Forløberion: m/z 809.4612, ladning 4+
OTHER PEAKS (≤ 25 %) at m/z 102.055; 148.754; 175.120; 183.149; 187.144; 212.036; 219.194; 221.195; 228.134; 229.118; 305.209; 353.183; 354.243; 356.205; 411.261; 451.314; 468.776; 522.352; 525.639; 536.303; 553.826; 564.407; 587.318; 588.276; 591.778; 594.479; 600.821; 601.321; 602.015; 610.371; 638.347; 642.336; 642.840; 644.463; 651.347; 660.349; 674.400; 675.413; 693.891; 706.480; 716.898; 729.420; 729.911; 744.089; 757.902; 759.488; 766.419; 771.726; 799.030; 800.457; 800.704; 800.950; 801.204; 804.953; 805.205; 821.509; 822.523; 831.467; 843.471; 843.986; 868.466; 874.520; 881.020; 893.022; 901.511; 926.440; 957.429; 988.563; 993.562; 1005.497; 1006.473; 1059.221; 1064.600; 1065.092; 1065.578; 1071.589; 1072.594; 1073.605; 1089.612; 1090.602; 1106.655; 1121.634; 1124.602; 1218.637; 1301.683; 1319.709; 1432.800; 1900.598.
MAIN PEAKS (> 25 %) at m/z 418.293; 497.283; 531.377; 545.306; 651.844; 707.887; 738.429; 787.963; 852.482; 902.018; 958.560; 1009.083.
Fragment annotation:
m/z 175.120: y1 +R
m/z 706.480: y3 +K[+304.2054]V
m/z 821.509: y4 +N[+0.9840]
m/z 411.261: y4++
m/z 468.776: y5++ +D
m/z 993.562: y6 +G
m/z 497.283: y6++
m/z 1106.655: y7 +L
m/z 553.826: y7++
m/z 610.371: y8++ +L
m/z 674.400: y9++ +Q
m/z 738.429: y10++ +Q
m/z 787.963: y11++ +V
m/z 525.639: y11+++
m/z 852.482: y12++ +E
m/z 902.018: y13++ +V
m/z 958.560: y14++ +I
m/z 1009.083: y15++ +T
m/z 1073.605: y16++ +E
m/z 418.293: b1 +[+304.2054]-I
m/z 531.377: b2 +I
m/z 644.463: b3 +L
m/z 759.488: b4 +D
m/z 874.520: b5 +D
m/z 988.563: b6 +N
m/z 1089.612: b7 +T
m/z 1218.637: b8 +E
m/z 1319.709: b9 +T
m/z 1432.800: b10 +I
m/z 545.306: y7-NH3++
m/z 729.420: y10-H2O++
m/z 729.911: y10-NH3++
m/z 843.471: y12-H2O++
m/z 893.022: y13-H2O++
m/z 1064.600: y16-H2O++
m/z 1065.092: y16-NH3++
m/z 1071.589: b7-H2O
m/z 1072.594: b7-NH3
m/z 1301.683: b9-H2O
m/z 804.953: precursor-H2O++++
m/z 805.205: precursor-NH3++++
m/z 228.134: internal VQ
m/z 229.118: internal LD
m/z 102.055: immonium E
Candidate: [+304.2054]-IILDDNTETIVEVQQLLGDN[+0.9840]K[+304.2054]VR - 98%
Calculated monoisotopic mass: 3233.7968 Da
Error: +5.8 ppm
Protein: ATP synthase subunit beta, chloroplastic (atpB, A0T0D2)
Residues: 37-59
Species: Phaeodactylum tricornutum
Observed mass: 3233.816 Da
Stretches of unproven order: K21-V22

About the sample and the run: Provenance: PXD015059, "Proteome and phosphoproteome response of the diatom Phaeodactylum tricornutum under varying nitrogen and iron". The material is from Phaeodactylum tricornutum. Sample conditions: material: cells. Protein cleavage by trypsin. The instrument used was LTQ Orbitrap Velos.